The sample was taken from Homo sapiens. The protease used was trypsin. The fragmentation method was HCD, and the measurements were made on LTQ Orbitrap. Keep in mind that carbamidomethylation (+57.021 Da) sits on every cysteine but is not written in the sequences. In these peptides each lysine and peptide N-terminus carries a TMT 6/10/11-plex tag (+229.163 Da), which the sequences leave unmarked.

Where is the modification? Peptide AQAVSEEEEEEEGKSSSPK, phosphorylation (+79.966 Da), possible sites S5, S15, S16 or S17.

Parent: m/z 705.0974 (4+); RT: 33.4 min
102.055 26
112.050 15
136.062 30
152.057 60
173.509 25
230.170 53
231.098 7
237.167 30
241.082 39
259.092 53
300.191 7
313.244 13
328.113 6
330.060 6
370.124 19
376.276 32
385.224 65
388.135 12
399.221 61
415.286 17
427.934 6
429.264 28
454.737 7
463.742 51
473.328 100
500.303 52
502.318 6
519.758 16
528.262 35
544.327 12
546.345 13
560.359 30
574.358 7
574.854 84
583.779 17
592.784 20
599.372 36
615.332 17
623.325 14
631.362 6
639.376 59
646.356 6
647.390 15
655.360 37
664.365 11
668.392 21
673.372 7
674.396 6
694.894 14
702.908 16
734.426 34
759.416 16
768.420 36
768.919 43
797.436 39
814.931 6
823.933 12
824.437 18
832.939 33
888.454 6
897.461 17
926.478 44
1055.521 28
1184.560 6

S5 accounts for y7++ at 574.854, y8++ at 639.376 and y10++ at 768.420, which S15 cannot do. The fragment evidence, y7++ at 574.854, y8++ at 639.376 and y10++ at 768.420, agrees with S5 but not with S16. Supporting ion data: y7++ at 574.854, y8++ at 639.376 and y10++ at 768.420. Fit: S5, not S17. So it is S5: AQAVS(+79.97)EEEEEEEGKSSSPK.

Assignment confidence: secure, 99%
What each peak is: y2 = 473.328, y7++ = 574.854, y8++ = 639.376, EE internal = 259.092, whole tag = 230.170, b3 = 500.303, b7-H3PO4 = 926.478, y10++ isotope = 768.919, EE-H2O internal = 241.082, b6-H3PO4 = 797.436, b4 = 599.372, y10++ = 768.420, y5 = 734.426, y11++ = 832.939, y1 = 376.276, y2++ = 237.167, y3 = 560.359, b8-H3PO4 = 1055.521, b2 = 429.264, imm E = 102.055, b5-H3PO4 = 668.392, EEE-H2O internal = 370.124, y11-H2O++ isotope = 824.437, GK internal = 415.286, y12++ = 897.461, y10-H2O++ = 759.416, y4 = 647.390, y9-H2O++ = 694.894, y6++ = 546.345, EEE internal = 388.135, EGK internal = 544.327, y11-H2O++ = 823.933, EEGK internal = 673.372, EE-CO internal = 231.098, b9-H3PO4 = 1184.560, y12-H2O++ = 888.454, EGKS internal = 631.362, GKS internal = 502.318